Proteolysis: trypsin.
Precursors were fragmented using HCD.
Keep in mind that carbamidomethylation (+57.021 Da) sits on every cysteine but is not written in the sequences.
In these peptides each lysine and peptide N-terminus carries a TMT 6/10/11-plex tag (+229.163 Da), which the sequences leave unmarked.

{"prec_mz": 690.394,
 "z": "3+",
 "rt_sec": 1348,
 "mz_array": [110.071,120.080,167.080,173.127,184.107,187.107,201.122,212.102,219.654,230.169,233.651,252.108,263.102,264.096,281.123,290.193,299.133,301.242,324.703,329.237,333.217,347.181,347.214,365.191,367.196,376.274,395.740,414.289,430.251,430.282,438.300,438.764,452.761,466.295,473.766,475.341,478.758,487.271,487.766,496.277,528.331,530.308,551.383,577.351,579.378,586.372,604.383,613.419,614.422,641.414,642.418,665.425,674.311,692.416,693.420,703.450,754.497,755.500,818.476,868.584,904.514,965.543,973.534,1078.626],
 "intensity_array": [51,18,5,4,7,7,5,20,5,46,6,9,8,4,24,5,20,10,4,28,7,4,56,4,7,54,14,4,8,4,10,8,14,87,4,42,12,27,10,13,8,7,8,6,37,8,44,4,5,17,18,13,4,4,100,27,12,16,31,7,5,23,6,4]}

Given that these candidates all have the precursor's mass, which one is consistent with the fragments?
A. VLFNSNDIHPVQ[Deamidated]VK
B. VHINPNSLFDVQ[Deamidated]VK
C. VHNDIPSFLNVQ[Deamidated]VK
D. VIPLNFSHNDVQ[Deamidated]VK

Choice B, VHINPNSLFDVQ[Deamidated]VK. Ion types: b and y; matched: 6 for A, 18 for B, 7 for C and 6 for D.

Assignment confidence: very high
Annotated peaks: 110.071 H immonium | 120.080 F immonium | 173.127 int. SL-CO | 184.107 int. NP-CO | 201.122 int. SL | 212.102 int. NP | 230.169 intact tag | 233.651 b2 2+ | 263.102 int. FD | 281.123 int. PNS-H2O | 290.193 b3 2+ | 299.133 int. PNS | 301.242 a1 | 329.237 b1 | 347.214 b4 2+ | 365.191 int. HIN | 376.274 y1 | 395.740 b5 2+ | 438.300 a2 | 452.761 b6 2+ | 466.295 b2 | 475.341 y2 | 487.271 b7-H2O 2+ | 487.766 b7-NH3 2+ | 496.277 b7 2+ | 551.383 a3 | 579.378 b3 | 586.372 y3-H2O | 604.383 y3 | 665.425 a4 | 674.311 int. PNSLFD | 693.420 b4 | 703.450 y4 | 818.476 y5 | 904.514 b6 | 965.543 y6 | 973.534 b7-H2O | 1078.626 y7